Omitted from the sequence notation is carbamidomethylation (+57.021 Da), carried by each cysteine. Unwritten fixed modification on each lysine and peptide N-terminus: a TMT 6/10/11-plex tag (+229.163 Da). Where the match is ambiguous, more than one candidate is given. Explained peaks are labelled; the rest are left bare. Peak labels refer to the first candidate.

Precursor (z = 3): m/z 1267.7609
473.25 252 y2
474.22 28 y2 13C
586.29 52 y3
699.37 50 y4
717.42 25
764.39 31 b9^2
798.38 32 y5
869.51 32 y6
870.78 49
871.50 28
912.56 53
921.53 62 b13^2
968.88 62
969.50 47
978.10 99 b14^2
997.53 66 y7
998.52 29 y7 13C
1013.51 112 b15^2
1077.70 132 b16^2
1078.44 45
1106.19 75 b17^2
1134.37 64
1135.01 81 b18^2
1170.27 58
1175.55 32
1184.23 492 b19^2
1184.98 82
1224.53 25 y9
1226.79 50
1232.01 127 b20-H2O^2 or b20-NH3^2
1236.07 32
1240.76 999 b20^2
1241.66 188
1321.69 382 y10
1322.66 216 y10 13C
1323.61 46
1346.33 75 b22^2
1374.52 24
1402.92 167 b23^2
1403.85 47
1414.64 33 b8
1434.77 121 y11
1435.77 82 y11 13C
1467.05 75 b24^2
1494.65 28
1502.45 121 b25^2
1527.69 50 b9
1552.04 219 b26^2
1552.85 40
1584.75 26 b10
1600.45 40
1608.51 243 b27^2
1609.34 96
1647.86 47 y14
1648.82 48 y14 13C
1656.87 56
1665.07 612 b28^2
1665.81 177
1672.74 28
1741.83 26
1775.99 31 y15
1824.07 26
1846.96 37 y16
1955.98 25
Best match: NDEELNKLLGGVTIAQGGVLPNIQAVLLPK
Match probability: 0.99
Modified residues: only the fixed ones; Chemical formula: C163[13C]12H297N40[15N]3O49; Theoretical neutral mass: 3800.2384 Da; Error: +5.9 ppm; Cleavages seen: 19 of 29; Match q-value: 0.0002; Order not fixed by the main ion series: N1-L8, G11-T13, P29-K30

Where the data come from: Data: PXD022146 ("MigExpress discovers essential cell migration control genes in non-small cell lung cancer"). Taxonomy: Homo sapiens. Protease used: trypsin. The instrument was Orbitrap Fusion Lumos, and the fragmentation method was CID. Fragment tolerance: 0.5 m/z.